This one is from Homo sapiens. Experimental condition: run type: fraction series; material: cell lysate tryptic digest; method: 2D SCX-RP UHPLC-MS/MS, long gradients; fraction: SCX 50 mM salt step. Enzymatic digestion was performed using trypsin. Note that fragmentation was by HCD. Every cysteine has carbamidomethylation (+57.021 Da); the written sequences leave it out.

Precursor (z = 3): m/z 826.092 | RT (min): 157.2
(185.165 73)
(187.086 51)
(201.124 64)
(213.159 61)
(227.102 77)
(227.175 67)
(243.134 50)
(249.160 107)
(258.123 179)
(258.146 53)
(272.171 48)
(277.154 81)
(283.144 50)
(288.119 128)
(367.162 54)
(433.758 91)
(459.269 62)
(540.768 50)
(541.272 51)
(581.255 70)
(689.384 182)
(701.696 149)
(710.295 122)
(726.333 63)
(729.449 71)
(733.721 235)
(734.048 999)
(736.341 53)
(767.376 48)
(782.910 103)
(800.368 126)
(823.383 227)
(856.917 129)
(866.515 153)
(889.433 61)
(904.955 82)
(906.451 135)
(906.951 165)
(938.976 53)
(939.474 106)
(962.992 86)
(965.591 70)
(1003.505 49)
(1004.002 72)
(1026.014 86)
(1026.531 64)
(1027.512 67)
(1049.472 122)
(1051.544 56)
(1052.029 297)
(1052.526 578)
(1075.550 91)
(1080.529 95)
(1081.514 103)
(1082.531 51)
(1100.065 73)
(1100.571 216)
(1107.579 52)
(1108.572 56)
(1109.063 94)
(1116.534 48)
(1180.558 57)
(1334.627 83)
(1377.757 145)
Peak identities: {"y6": 729.449, "y7 +H": 866.515, "y7^2": 433.758, "y8 +V": 965.591, "y11 +PEW": 1377.757, "y11^2": 689.384, "y17^2": 1003.505, "y18^2 +P": 1052.029, "y18^3": 701.696, "y19^2 +P": 1100.571, "y19^3": 734.048, "b2 +LY": 277.154, "y2-H2O": 258.146, "b10-H2O": 1081.514, "a2": 249.160, "int. PPGD": 367.162, "int. PPGDVD": 581.255, "y17^2 isotope": 1004.002, "y18^2 isotope": 1052.526}
ID: LYPPGDVDEIPEWVHQLVIQ(deam)K
Probability: 50%
Alternative assignments: LYPPGDVDEIPEWVHQ(deam)LVIQK (confidence 40%)
Protein match: RNA demethylase ALKBH5 (ALKBH5, Q6P6C2)
Protein positions: 155-175
Observed mass: 2475.254 Da